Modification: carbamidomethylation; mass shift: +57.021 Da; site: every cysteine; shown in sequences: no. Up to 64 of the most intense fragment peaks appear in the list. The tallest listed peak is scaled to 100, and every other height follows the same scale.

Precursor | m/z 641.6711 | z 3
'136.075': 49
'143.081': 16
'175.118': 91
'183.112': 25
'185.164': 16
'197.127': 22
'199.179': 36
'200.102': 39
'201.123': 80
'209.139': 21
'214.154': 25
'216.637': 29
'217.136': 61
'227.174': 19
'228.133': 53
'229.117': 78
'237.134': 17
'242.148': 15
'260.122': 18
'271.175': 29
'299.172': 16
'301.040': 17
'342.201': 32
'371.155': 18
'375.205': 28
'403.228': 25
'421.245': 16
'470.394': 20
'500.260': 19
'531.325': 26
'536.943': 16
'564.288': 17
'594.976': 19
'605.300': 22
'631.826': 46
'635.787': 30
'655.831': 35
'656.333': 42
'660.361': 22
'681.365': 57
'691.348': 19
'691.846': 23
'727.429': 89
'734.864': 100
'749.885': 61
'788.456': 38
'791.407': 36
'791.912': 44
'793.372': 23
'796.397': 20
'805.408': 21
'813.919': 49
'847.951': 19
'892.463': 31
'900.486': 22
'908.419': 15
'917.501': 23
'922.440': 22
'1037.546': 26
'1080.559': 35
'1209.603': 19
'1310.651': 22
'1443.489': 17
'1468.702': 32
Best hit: IDIISATEYEKEKVER, 99%
Modifications: none
Elemental formula: C84H139N21O30
Theoretical neutral mass: 1921.9997 Da
Bond coverage: 13 of 15
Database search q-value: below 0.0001
Protein match: Transcription termination/antitermination protein NusA (nusA, A0A0K2GIS2)
Location: 335-350
Species: Nitrospira moscoviensis
Neutral mass: 1921.991 Da
Residues the ladder does not order: I1-D2, V14-E15
What each peak is: imm. Y = 136.075, y1 = 175.118, a2 = 201.123, b2 = 229.117, int. SAT = 260.122, b3 = 342.201, y3 = 403.228, y4 = 531.325, y9++ = 605.300, y10++ = 655.831, y10++ isotope = 656.333, y5 = 660.361, y11++ = 691.348, y11++ isotope = 691.846, y12++ = 734.864, y6 = 788.456, y13++ = 791.407, y13++ isotope = 791.912, y14++ = 847.951, y7 = 917.501, y8 = 1080.559, y9 = 1209.603, y10 = 1310.651

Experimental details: Sample: Nitrospira moscoviensis. Experimental condition: run type: fraction series; strain: M-1; genome: NZ_CP011801.1; material: cells; medium: NOB mineral salts medium with nitrite; setting: membrane bioreactor, steady state; extract: soluble protein fraction, high pH reversed-phase fractionated; fraction: high pH fraction 8. The digest was prepared with trypsin. Mass spectrometer: Q Exactive.